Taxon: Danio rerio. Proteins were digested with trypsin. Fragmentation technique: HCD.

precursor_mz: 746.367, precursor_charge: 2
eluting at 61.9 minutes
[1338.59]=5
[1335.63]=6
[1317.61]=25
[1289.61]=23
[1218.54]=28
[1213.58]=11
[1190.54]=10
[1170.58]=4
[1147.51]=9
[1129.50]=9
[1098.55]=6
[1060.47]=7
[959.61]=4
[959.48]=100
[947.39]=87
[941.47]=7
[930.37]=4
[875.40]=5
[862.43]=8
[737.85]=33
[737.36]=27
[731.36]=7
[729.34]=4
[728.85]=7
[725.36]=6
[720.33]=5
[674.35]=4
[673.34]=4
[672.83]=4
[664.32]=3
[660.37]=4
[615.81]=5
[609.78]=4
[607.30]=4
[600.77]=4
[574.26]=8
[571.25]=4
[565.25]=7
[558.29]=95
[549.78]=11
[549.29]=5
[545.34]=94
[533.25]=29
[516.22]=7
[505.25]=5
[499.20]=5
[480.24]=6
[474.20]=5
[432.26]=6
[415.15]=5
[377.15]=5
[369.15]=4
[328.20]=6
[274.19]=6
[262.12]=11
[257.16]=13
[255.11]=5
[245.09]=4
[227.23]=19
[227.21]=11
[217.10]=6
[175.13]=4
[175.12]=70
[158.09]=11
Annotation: y1 +R = 175.12, y2 +V = 274.19, y4 +SA = 432.26, y5 +L = 545.34, y6 +D = 660.37, y8 +DS = 862.43, y9 +P = 959.48, y9^2 = 480.24, y10^2 +R = 558.29, y11^2 +D = 615.81, y12^2 +N = 672.83, b2 +FN = 262.12, b3 +D = 377.15, b4 +R = 533.25, b8 = 947.39, b8^2 = 474.20, b9 +L = 1060.47, b10 +S = 1147.51, b10^2 = 574.26, b11 +A = 1218.54, b11^2 = 609.78, b12 +V = 1317.61, y1-NH3 = 158.09, y2-NH3 = 257.16, y3-NH3 = 328.20, y9-H2O = 941.47, y10-NH3 = 1098.55, y10-H2O^2 = 549.29, y10-NH3^2 = 549.78, y11-NH3 = 1213.58, y11-NH3^2 = 607.30, y12-NH3^2 = 664.32, b2-NH3 = 245.09, b4-NH3 = 516.22, b8-NH3 = 930.37, b10-H2O = 1129.50, b10-H2O^2 = 565.25, b11-H2O^2 = 600.77, a4 = 505.25, a11 = 1190.54, a12 = 1289.61, prec-H2O^2 = 737.36, prec-NH3^2 = 737.85, PDSD internal = 415.15
Assignment: FNDRPDSDLSAVR
Confidence in the match: secure, 99%
Modifications: none
Chemical formula: C62H98N20O23
Monoisotopic mass: 1490.7114 Da
Bond coverage: 11 of 12
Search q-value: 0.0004
Protein: Cytoplasmic polyadenylation element-binding protein 1 (cpeb1, Q9YGX5)
Position in protein: 60-72
Organism: Danio rerio
Observed mass: 1490.719 Da
Termini: one end was not made by the enzyme
Order taken from the database: D6-S7